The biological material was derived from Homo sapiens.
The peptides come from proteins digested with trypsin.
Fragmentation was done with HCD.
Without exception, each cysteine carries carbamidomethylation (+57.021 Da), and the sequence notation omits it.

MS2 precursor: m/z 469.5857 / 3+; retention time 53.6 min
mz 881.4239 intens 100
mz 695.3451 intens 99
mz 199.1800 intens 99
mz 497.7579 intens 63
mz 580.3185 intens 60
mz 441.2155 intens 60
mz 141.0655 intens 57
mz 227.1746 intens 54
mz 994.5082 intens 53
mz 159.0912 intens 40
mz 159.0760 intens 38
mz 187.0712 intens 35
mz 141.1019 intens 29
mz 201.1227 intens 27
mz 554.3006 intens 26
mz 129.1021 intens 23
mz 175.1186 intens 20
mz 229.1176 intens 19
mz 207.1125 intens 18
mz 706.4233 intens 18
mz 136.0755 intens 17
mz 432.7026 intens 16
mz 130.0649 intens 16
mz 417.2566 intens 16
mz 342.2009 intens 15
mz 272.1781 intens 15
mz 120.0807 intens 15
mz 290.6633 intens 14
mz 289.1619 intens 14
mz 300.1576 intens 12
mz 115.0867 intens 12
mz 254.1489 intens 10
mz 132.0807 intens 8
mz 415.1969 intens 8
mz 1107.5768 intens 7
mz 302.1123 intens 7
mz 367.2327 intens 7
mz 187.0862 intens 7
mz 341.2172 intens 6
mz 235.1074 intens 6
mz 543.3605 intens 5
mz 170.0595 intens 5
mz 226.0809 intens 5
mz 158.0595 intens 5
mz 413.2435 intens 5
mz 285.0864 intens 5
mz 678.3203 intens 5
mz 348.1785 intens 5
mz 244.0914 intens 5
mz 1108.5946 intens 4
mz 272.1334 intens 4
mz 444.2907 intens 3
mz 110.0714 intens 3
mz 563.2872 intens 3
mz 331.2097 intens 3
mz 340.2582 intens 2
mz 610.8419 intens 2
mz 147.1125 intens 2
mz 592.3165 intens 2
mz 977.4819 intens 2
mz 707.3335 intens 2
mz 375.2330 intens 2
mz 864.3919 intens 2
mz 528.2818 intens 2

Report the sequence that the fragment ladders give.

The precursor ion at m/z 469.5857 carries charge 3+, so its neutral mass is 1405.735 Da.

y series, read from the C-terminus, starting from water plus a proton (19.018):
y1 175.1186: +156.1008 = R
y2 289.1619: +114.0433 = N
y3 417.2566: +128.0947 = K
y4 580.3185: +163.0619 = Y
y5 695.3451: +115.0266 = D
y6 881.4239: +186.0788 = W
y7 994.5082: +113.0843 = L/I
Interval from the last y ion to the full peptide (MH+): 412.23 = a gap of unknown composition

b series from the N-terminal end, starting value H+ (1.007):
b? 187.0712: +186.0639 = perhaps W, or A + D, or E + G (order unknown)
b? 300.1576: +113.0864 = L/I

Between the cleavages of b 300.1576 and y 994.5082, by the precursor mass: 113.08 = L/I

Putting the steps together: [186.0639 Da]LLLWDYKNR. This is not a full sequence. Any L could be I.

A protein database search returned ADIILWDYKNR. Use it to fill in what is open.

186.0639 = AD (calculated 186.064)
The whole peptide comes to 1405.735 Da, against 1405.735 measured.

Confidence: near certain, 99%
Fragment assignments:
y6 881.4239
y5 695.3451
internal II-CO 199.1800
y7(2+) 497.7579
y4 580.3185
y6(2+) 441.2155
internal II 227.1746
y7 994.5082
imm W 159.0912
a2 159.0760
b2 187.0712
internal DI-CO 201.1227
y8(2+) 554.3006
y1 175.1186
internal DI 229.1176
imm Y 136.0755
y6-NH3(2+) 432.7026
y3 417.2566
internal DII 342.2009
y4(2+) 290.6633
y2 289.1619
b3 300.1576
internal LWD 415.1969
internal WD 302.1123
y5-NH3 678.3203
y5(2+) 348.1785
y2-NH3 272.1334
y4-NH3 563.2872
internal IIL 340.2582
y9(2+) 610.8419
y7-NH3 977.4819
y6-NH3 864.3919
internal ILWD 528.2818